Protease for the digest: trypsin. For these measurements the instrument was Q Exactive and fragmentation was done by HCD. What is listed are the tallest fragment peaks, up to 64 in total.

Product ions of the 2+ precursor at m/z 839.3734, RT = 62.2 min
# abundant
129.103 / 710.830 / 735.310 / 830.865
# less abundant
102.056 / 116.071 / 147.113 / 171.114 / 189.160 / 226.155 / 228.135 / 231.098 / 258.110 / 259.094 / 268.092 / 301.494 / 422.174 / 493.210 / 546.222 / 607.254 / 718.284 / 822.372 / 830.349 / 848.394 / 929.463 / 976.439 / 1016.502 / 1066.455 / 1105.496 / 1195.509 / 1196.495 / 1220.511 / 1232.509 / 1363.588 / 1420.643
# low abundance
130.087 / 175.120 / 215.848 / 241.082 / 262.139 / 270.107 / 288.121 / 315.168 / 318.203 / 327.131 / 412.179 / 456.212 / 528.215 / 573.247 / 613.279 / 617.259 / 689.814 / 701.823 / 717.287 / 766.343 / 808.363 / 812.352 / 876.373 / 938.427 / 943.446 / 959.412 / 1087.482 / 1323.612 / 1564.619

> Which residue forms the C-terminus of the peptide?
Lysine, K.

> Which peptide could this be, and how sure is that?
LGGSE[Methyl]DEQIQNAC[Carbamidomethyl]DK - 0.90

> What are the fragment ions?
y1 (147.113); y2 (262.139); y3 (422.174); y4 (493.210); y5 (607.254); y6 (735.310); y7 (848.394); y8 (976.439); y9 (1105.496); y10 (1220.511); y11 (1363.588); b2 (171.114); b3 (228.135); b4 (315.168); b6 (573.247); b8 (830.349); b9 (943.446); y1-H2O (129.103); y1-NH3 (130.087); y6-H2O (717.287); y6-NH3 (718.284); y8-NH3 (959.412); y9-H2O (1087.482); b8-H2O (812.352); precursor-NH3 2+ (830.865); int(SE[Methyl]) (231.098); int(E[Methyl]D-H2O) (241.082); int(EQ) (258.110); int(E[Methyl]D) (259.094); int(GSE[Methyl]-H2O) (270.107); int(GSE[Methyl]) (288.121); immonium E (102.056)

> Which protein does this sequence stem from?
Transaldolase (RCJMB04_9n21, Q5ZKN8, Gallus gallus), residues 72 to 86; the same sequence is also encoded elsewhere (other genes: 1).

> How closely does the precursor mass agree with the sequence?
The calculated m/z is 839.3729, so the error is +0.6 ppm.